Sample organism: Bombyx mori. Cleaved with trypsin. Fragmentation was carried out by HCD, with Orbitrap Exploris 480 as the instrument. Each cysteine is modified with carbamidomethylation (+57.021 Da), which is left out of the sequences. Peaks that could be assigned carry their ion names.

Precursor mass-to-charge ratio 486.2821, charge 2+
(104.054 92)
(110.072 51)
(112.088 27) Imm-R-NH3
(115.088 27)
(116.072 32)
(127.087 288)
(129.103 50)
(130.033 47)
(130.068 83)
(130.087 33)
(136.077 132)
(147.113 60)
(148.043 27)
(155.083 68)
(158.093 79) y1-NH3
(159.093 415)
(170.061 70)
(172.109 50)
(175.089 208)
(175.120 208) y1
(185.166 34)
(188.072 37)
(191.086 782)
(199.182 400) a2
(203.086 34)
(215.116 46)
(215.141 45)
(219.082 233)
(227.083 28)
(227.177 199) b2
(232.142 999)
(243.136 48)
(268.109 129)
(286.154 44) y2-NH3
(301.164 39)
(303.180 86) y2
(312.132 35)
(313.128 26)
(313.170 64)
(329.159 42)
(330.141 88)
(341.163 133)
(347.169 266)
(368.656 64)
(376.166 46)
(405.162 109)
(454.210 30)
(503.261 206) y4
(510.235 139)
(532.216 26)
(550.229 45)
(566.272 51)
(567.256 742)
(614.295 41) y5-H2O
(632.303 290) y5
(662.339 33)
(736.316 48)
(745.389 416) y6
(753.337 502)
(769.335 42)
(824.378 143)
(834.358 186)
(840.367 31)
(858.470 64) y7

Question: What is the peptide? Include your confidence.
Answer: LLIEAEQR, probability 99%

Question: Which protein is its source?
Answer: Stathmin (692907, A0A8R2C7C4), residues 251 to 258.